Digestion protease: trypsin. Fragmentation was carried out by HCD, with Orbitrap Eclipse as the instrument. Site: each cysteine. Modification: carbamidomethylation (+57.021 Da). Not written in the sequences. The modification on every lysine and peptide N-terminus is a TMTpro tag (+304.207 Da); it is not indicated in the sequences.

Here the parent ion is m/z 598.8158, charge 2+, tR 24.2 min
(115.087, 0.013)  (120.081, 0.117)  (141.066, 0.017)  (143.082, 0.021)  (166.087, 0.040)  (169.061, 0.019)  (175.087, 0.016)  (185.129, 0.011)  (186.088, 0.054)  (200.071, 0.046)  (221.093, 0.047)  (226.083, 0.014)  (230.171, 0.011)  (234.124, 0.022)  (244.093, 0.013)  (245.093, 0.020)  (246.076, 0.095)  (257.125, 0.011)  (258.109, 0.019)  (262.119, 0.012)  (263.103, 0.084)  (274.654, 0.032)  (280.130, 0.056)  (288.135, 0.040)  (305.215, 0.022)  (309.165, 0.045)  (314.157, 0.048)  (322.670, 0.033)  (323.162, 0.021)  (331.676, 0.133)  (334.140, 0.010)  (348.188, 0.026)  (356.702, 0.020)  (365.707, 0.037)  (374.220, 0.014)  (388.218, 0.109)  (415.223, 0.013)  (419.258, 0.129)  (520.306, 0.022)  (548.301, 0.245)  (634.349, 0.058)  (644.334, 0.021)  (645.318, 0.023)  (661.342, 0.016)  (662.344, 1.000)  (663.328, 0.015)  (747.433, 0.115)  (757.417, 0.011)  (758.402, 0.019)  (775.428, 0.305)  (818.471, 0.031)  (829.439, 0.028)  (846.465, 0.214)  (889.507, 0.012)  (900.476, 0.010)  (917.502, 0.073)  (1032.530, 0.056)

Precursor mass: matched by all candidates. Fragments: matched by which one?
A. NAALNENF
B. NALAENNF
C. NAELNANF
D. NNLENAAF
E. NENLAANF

Answer: E
Count of matched b and y ions: 4 for A, 4 for B, 5 for C, 3 for D and 8 for E.

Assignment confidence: 99%
Assigned peaks: 662.344 (b3), 775.428 (b4), 548.301 (b2), 846.465 (b5), 419.258 (b1), 120.081 (imm. F), 747.433 (a4), 263.103 (y2-17), 917.502 (b6), 634.349 (a3), 280.130 (y2), 186.088 (int(AN)), 166.087 (y1), 818.471 (a5), 829.439 (b5-17), 645.318 (b3-17), 520.306 (a2), 305.215 (cleaved tag), 644.334 (b3-18), 143.082 (int(AA)), 758.402 (b4-17), 226.083 (int(EN-18)), 115.087 (int(AA-28)), 244.093 (int(EN)), 262.119 (y2-18), 889.507 (a6), 185.129 (int(LA)), 757.417 (b4-18), 257.125 (int(AAN)), 334.140 (y3-17), 900.476 (b6-17)